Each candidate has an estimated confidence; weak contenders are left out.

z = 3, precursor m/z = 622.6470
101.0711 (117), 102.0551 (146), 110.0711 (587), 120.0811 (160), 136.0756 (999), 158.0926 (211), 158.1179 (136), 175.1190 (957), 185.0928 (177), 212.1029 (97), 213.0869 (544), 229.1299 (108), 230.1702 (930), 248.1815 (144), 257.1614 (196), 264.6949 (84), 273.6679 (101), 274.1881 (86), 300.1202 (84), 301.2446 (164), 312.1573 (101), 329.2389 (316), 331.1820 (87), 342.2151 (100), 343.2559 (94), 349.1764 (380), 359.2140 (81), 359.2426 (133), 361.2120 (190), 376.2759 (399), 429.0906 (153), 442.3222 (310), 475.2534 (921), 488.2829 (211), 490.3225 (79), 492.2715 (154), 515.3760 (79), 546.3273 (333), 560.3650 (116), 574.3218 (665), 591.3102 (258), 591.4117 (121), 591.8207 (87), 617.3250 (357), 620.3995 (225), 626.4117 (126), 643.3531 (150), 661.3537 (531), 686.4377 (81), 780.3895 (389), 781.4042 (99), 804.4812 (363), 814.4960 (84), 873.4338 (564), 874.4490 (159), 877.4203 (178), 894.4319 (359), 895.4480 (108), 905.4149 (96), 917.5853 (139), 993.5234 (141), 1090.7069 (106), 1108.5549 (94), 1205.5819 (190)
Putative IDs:
1. (tmt)-MNVSPDVNYEELAR - very high
Mods: a TMT 6/10/11-plex tag on the N-terminus | Chemical formula: C77[13C]4H129N20[15N]O27S | Explained intensity: 58% | Cleavages seen: 11 of 13 | Protein's organism: Rattus norvegicus | Precursor neutral mass: 1864.919 Da | Stretches of unproven order: P5-D6, L12-A13
Marked peaks:
m/z 175.1190: y(1)
m/z 359.2426: y(3)
m/z 488.2829: y(4)
m/z 617.3250: y(5)
m/z 780.3895: y(6)
m/z 894.4319: y(7)
m/z 1205.5819: y(10)
m/z 361.2120: b(1)
m/z 475.2534: b(2)
m/z 574.3218: b(3)
m/z 661.3537: b(4)
m/z 873.4338: b(6)
m/z 158.0926: y(1)-NH3
m/z 229.1299: y(2)-NH3
m/z 342.2151: y(3)-NH3
m/z 546.3273: a(3)
m/z 185.0928: int SP
m/z 213.0869: int PD
m/z 300.1202: int SPD
m/z 312.1573: int PDV
m/z 102.0551: E immonium
m/z 136.0756: Y immonium
m/z 230.1702: whole tag

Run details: The sample was sourced from Rattus norvegicus. Conditions of this sample: strain: INS-1E; material: cell lysate; medium: Krebs-Ringer bicarbonate HEPES buffer; multiplexed conditions: high glucose 16.7 mM and low glucose 2.5 mM at 5, 30 and 60 min. The proteins underwent trypsin digestion. MS/MS acquired on LTQ Orbitrap Elite.